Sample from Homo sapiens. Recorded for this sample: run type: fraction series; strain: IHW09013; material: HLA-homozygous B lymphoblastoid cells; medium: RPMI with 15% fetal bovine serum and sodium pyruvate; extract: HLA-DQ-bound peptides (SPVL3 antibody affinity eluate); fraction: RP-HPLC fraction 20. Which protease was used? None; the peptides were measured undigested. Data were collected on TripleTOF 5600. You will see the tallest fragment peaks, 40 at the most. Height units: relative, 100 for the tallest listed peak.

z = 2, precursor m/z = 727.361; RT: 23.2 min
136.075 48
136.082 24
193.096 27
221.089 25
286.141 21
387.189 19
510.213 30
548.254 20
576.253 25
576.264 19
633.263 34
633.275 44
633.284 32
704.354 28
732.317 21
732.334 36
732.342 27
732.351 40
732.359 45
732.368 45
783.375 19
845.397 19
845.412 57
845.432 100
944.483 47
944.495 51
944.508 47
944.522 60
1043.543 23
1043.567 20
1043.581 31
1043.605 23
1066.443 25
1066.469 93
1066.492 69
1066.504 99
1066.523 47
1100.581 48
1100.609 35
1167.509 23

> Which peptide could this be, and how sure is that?
(pyro)-QNVNHGVLVVGYGD
Match confidence: firm, 99%

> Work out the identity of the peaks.
136.075 immonium Y | 510.213 y5+ | 548.254 a5+ | 576.253 b5+ | 633.275 b6+ | 704.354 y7-H2O+ | 732.342 b7+ | 845.432 b8+ | 944.495 b9+ | 1043.567 b10+ | 1100.581 b11+

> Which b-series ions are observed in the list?
b5, b6, b7, b8, b9, b10 and b11.

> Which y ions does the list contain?
y5.